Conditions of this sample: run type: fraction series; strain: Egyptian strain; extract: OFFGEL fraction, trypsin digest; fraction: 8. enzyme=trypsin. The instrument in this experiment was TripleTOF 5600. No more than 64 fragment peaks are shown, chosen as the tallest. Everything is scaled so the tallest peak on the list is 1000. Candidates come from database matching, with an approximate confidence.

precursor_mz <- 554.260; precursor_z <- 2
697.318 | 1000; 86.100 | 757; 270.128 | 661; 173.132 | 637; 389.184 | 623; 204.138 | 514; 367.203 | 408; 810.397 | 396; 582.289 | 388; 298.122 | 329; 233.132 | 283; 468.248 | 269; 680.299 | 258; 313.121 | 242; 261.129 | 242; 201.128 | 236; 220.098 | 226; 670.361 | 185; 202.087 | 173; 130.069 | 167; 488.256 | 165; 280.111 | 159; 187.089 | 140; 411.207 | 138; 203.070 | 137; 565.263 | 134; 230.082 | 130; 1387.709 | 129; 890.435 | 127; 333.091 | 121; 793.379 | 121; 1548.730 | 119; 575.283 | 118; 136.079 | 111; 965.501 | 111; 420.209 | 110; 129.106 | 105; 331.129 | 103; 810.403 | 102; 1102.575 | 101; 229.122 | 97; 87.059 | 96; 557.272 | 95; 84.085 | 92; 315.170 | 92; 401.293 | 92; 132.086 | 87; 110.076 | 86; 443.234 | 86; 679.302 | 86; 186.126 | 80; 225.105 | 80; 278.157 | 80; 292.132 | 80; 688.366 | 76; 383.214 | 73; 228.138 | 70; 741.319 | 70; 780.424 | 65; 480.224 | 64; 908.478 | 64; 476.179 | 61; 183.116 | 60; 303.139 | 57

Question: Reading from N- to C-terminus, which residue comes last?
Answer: Lysine, K.

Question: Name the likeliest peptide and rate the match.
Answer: [-17.0265]-QWLDNTYGK (very strong)

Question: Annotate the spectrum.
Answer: 204.138 y2 | 367.203 y3 | 468.248 y4 | 582.289 y5 | 697.318 y6 | 810.397 y7 | 298.122 b2 | 411.207 b3 | 741.319 b6 | 186.126 y2-H2O | 565.263 y5-NH3 | 679.302 y6-H2O | 680.299 y6-NH3 | 793.379 y7-NH3 | 280.111 b2-H2O | 270.128 a2 | 383.214 a3 | 229.122 int LD | 331.129 int DNT | 136.079 imm Y

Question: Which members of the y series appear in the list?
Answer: y2, y3, y4, y5, y6 and y7.

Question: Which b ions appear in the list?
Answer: b2, b3 and b6.